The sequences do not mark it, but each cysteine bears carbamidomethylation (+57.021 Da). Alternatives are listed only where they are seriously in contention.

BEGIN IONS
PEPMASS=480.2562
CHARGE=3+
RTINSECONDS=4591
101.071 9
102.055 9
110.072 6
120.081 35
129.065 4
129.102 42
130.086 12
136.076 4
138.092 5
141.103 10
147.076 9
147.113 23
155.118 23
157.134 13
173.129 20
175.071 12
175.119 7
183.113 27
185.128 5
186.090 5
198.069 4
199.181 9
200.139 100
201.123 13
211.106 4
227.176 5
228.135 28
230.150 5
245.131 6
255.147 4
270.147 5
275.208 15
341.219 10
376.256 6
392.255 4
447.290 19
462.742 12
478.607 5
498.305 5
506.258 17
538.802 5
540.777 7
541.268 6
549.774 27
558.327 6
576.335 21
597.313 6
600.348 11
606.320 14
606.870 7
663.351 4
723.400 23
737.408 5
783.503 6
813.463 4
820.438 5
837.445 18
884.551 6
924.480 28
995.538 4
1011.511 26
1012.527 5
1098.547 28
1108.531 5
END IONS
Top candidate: NLLSSSNFEATKK
Chance of being right: 99%
Other possibilities: none close
Modifications: none | Calculated mass: 1437.7464 Da | Explained intensity: 77% | Cleavages seen: 11 of 12 | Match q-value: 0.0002 | Source protein: Cytochrome b-c1 complex subunit 1, mitochondrial (COR1, P07256) | Position in protein: 130-142 | Organism: Saccharomyces cerevisiae | Precursor neutral mass: 1437.747 Da | Specificity: one end was not made by the enzyme
Annotated peaks: imm. E 102.055, imm. F 120.081, y1-H2O+ 129.102, y1-NH3+ 130.086, internal-SS-CO 147.076, y1+ 147.113, internal-LS-CO 173.129, internal-SS 175.071, internal-LS-H2O 183.113, internal-LL-CO 199.181, a2+ 200.139, internal-LS 201.123, b2-NH3+ 211.106, internal-LL 227.176, b2+ 228.135, internal-TK 230.150, y2+ 275.208, b3+ 341.219, y3+ 376.256, y4+ 447.290, y8++ 462.742, y9++ 506.258, y10-H2O++ 540.777, y10-NH3++ 541.268, y10++ 549.774, y5-H2O+ 558.327, y5+ 576.335, y11-H2O++ 597.313, y11++ 606.320, y6+ 723.400, y7+ 837.445, y8+ 924.480, y9+ 1011.511, y10+ 1098.547

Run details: The specimen is from Saccharomyces cerevisiae. Sample conditions: material: mitochondria. enzyme=trypsin. For these measurements the instrument was Orbitrap Exploris 480.